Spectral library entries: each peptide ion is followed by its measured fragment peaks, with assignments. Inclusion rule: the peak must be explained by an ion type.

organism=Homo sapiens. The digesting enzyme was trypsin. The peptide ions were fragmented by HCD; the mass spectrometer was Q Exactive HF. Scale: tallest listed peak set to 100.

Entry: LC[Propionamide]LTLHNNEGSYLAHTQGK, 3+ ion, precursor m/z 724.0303
```
204.13 <28.3> (y2),
252.11 <21.3> (internal HN),
260.14 <97.6> (a2),
288.14 <76.4> (b2),
332.19 <24.4> (y3),
433.24 <62.2> (y4),
552.28 <17.8> (y5-H2O),
570.30 <73.5> (y5),
641.34 <100.0> (y6),
754.42 <58.9> (y7),
769.35 <15.6> (y14-H2O 2+),
769.85 <27.7> (y14-NH3 2+),
778.36 <59.0> (y14 2+),
876.91 <22.8> (y16-NH3 2+),
885.43 <37.3> (y16 2+),
917.49 <30.8> (y8),
932.95 <15.6> (y17-H2O 2+),
933.47 <51.9> (y17-NH3 2+),
941.97 <50.8> (y17 2+),
1004.50 <29.0> (y9),
1020.48 <20.6> (y18-NH3 2+),
1028.99 <26.9> (y18 2+),
1061.54 <51.1> (y10),
1236.58 <15.9> (b11-NH3),
1253.58 <17.7> (b11),
1304.61 <25.8> (y12),
1418.65 <33.3> (y13)
```
Certainty: very likely, 90%